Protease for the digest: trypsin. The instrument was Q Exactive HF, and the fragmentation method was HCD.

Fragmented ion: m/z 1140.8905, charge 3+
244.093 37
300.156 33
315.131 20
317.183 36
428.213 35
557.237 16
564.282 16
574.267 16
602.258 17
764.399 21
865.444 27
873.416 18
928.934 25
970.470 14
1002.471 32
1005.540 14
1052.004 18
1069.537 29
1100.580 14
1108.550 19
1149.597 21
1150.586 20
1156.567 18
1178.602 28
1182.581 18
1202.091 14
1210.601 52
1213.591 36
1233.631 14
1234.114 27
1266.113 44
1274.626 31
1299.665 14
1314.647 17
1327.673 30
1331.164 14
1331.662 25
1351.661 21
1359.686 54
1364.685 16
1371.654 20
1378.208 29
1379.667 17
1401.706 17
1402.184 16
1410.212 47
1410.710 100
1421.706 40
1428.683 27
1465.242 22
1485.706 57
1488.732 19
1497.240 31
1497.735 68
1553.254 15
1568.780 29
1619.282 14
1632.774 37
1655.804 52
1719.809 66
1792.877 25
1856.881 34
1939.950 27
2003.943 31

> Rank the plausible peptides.
LADQC(+71.04)TGLQGFLVFHSFGGGTGSGFTSLLM(+15.99)ER [fairly high]

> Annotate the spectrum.
1410.710 y27²⁺ M+1 | 1497.735 y28²⁺ M+1 | 1719.809 y17 | 1485.706 y15 | 1359.686 y26²⁺ | 1655.804 y17-CH4SO | 1210.601 y23²⁺ | 1410.212 y27²⁺ | 1266.113 y24-NH3²⁺ | 1421.706 y15-CH4SO | 244.093 DQ internal | 1632.774 y16 | 1213.591 y11 | 428.213 b4 | 1856.881 y18 | 300.156 b3 | 1002.471 y19²⁺ | 1497.240 y28²⁺ | 2003.943 y19 | 1274.626 y24²⁺ | 1327.673 y26-CH4SO²⁺ | 1378.208 y27-CH4SO²⁺ | 1568.780 y16-CH4SO | 1069.537 y9 | 865.444 y7 | 1428.683 y14 | 1331.662 y25²⁺ M+1 | 928.934 y18²⁺ | 1792.877 y18-CH4SO | 764.399 y6 | 1149.597 y11-CH4SO | 315.131 ADQ internal | 1371.654 y13 | 1108.550 y21²⁺ | 1052.004 y20²⁺ | 873.416 b8 | 1156.567 y10 | 1314.647 y12 | 602.258 b5 | 1364.685 y14-CH4SO | 574.267 a5 | 564.282 y4 | 1202.091 y23-NH3²⁺ | 970.470 y19-CH4SO²⁺ | 1005.540 y9-CH4SO | 1331.164 y25²⁺